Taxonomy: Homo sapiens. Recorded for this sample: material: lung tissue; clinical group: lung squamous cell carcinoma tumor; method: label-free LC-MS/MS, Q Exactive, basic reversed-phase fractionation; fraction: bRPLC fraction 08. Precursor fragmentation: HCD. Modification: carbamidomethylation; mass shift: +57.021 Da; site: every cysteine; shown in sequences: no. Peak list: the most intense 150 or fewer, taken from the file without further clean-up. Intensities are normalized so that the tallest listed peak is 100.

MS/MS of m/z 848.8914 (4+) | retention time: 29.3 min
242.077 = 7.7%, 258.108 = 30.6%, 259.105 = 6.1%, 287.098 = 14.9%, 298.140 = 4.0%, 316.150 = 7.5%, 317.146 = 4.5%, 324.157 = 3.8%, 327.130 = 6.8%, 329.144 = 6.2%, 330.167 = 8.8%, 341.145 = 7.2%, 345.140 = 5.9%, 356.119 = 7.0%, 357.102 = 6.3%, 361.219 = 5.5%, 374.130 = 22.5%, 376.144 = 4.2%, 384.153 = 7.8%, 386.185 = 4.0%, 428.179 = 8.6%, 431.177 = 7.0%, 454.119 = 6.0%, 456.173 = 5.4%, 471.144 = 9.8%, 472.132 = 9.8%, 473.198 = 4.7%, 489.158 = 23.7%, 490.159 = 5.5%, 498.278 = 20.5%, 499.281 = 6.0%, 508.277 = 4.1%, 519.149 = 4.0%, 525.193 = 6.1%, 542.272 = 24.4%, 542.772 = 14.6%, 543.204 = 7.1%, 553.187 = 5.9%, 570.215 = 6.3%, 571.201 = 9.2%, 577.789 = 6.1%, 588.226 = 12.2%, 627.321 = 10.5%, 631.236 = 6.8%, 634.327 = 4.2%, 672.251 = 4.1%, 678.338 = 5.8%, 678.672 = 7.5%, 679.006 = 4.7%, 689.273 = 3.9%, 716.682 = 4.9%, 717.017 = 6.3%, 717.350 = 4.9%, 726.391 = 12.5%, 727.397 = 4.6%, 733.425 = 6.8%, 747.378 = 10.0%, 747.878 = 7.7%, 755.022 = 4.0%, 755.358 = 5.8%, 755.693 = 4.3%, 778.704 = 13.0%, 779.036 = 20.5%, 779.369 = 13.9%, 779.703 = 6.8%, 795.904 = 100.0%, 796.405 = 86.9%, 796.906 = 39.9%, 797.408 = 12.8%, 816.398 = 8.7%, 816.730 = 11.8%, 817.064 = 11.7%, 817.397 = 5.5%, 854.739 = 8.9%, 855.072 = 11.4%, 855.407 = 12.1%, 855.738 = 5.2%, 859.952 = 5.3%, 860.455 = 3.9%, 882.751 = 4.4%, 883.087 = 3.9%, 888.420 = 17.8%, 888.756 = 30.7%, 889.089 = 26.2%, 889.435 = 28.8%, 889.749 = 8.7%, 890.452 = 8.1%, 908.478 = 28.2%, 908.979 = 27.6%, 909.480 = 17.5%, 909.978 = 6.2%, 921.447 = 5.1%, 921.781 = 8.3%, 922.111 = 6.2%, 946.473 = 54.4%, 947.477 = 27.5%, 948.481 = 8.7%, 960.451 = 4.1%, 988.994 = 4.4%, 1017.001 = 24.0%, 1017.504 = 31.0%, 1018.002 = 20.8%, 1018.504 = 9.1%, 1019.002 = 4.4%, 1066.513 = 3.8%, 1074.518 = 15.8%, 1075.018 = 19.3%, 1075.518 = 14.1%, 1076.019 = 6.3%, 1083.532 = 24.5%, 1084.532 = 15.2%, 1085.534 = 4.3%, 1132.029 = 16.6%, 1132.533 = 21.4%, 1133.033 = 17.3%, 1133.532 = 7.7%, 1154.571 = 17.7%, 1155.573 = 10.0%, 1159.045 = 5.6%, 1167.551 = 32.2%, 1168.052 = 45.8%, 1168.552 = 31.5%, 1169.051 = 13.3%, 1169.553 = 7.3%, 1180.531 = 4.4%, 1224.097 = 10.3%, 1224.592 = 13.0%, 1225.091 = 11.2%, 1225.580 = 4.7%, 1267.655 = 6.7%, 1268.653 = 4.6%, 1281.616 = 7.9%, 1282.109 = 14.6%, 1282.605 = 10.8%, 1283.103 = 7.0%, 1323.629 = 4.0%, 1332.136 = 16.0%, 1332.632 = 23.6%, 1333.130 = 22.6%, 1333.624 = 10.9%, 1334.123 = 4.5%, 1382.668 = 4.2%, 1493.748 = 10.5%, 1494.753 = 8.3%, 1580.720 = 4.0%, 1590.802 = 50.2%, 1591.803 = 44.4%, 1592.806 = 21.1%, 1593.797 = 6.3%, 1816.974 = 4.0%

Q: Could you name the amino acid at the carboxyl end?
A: The residue is arginine (R).

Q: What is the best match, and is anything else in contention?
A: (carb)-VDSGNDVTDIADDGCPKPPEIAHGYVEHSVR [confident, 99%]

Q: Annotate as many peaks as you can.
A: 258.108 b2, 259.105 int(SGN), 287.098 int(GND), 298.140 int(DVT-H2O), 316.150 int(DVT), 317.146 a3, 324.157 int(PPE), 327.130 b3-H2O, 329.144 int(NDV), 330.167 int(TDI), 345.140 b3, 361.219 y3, 374.130 int(DSGN), 384.153 b4-H2O, 386.185 int(CPK), 431.177 int(DVTD), 498.278 y4, 499.281 y4 iso1, 508.277 int(PPEIA), 542.272 y9++, 542.772 y9++ iso1, 577.789 y10++, 627.321 y5, 631.236 b6, 634.327 y11++, 678.338 y18+++, 678.672 y18+++ iso1, 679.006 y18+++ iso2, 716.682 y19+++, 717.017 y19+++ iso1, 717.350 y19+++ iso2, 726.391 y6, 727.397 y6 iso1, 747.378 y13++, 747.878 y13++ iso1, 755.022 y20+++, 755.358 y20+++ iso1, 755.693 y20+++ iso2, 778.704 y21+++, 779.036 y21+++ iso1, 779.369 y21+++ iso2, 779.703 y21+++ iso3, 795.904 y14++, 796.405 y14++ iso1, 796.906 y14++ iso2, 797.408 y14++ iso3, 816.398 y22+++, 816.730 y22+++ iso1, 817.064 y22+++ iso2, 817.397 y22+++ iso3, 854.739 y23+++, 855.072 y23+++ iso1, 855.407 y23+++ iso2, 855.738 y23+++ iso3, 859.952 y15++, 860.455 y15++ iso1, 888.420 y24+++, 888.756 y24+++ iso1, 889.089 y24+++ iso2, 908.478 y16++, 908.979 y16++ iso1, 909.480 y16++ iso2, 909.978 y16++ iso3, 921.447 y25+++, 921.781 y25+++ iso1, 922.111 y25+++ iso2, 946.473 y8, 947.477 y8 iso1, 948.481 y8 iso2, 1017.001 y18++, 1017.504 y18++ iso1, 1018.002 y18++ iso2, 1018.504 y18++ iso3, 1074.518 y19++, 1075.018 y19++ iso1, 1075.518 y19++ iso2, 1076.019 y19++ iso3, 1083.532 y9, 1084.532 y9 iso1, 1085.534 y9 iso2, 1132.029 y20++, 1132.533 y20++ iso1, 1133.033 y20++ iso2, 1133.532 y20++ iso3, 1154.571 y10, 1155.573 y10 iso1, 1159.045 y21-NH3++, 1167.551 y21++, 1168.052 y21++ iso1, 1168.552 y21++ iso2, 1169.051 y21++ iso3, 1224.097 y22++, 1224.592 y22++ iso1, 1225.091 y22++ iso2, 1267.655 y11, 1268.653 y11 iso1, 1281.616 y23++, 1282.109 y23++ iso1, 1282.605 y23++ iso2, 1283.103 y23++ iso3, 1332.136 y24++, 1332.632 y24++ iso1, 1333.130 y24++ iso2, 1333.624 y24++ iso3, 1493.748 y13, 1494.753 y13 iso1, 1590.802 y14, 1591.803 y14 iso1, 1592.806 y14 iso2, 1593.797 y14 iso3

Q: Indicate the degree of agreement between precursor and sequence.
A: With a calculated m/z of 848.8917, the error comes to -0.3 ppm.